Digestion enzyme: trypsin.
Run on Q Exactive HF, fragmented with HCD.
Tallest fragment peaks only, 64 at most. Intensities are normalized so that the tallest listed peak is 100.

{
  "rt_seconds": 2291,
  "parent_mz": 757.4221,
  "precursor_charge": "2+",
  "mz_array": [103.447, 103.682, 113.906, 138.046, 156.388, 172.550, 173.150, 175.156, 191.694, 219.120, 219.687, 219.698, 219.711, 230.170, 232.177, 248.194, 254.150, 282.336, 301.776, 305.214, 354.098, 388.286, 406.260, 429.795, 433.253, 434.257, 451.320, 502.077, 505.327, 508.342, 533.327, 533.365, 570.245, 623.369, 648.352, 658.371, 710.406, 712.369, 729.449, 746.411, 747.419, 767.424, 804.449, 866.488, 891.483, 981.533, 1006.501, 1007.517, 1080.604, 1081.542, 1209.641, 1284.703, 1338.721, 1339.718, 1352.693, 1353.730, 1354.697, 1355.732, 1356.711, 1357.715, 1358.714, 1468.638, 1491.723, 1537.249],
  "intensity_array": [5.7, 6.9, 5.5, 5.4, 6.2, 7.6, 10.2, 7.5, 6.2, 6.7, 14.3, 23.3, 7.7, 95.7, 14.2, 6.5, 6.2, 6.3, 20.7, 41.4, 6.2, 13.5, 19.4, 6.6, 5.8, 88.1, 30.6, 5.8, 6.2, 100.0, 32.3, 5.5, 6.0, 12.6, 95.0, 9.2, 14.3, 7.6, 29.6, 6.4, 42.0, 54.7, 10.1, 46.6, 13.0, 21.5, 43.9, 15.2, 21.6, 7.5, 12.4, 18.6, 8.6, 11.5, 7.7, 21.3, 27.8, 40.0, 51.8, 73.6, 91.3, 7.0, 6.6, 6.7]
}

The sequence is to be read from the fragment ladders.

Precursor at m/z 757.4221 and 2+, hence neutral mass 1512.830 Da.

Reading the y ions from the C-terminus, with water plus a proton (19.018) as the start:
y1 451.320: +432.302 = K(+304.21)
y2 508.342: +57.022 = G
y3 623.369: +115.027 = D
y4 710.406: +87.037 = S
y5 767.424: +57.018 = G
y6 866.488: +99.064 = V
Last y ion to MH+: 647.35 = an unresolved gap

Reading the b ions from the N-terminus, with a proton (1.007) as the start:
b1 434.257: +433.250 = E with the terminal +304.21
b2 533.327: +99.070 = V
b3 648.352: +115.025 = D
b4 747.419: +99.067 = V
b5 804.449: +57.030 = G
b6 891.483: +87.034 = S
b7 1006.501: +115.018 = D
From: last b ion; to: whole peptide (MH+ - H2O); difference: 489.33 = a gap that may be G + K(+304.21) (this step gives no order)

The matched peptide reads [TMTpro]-EVDVGSDGK[TMTpro] and has a calculated mass of 1512.828 Da.

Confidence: 0.99
Annotated peaks:
mz,ion
451.32,y1 +K[TMTpro]
508.34,y2 +G
623.37,y3 +D
710.41,y4 +S
767.42,y5 +G
866.49,y6 +V
434.26,b1 +[TMTpro]-E
533.33,b2 +V
648.35,b3 +D
747.42,b4 +V
804.45,b5 +G
891.48,b6 +S
1006.50,b7 +D
406.26,a1
505.33,a2
305.21,whole tag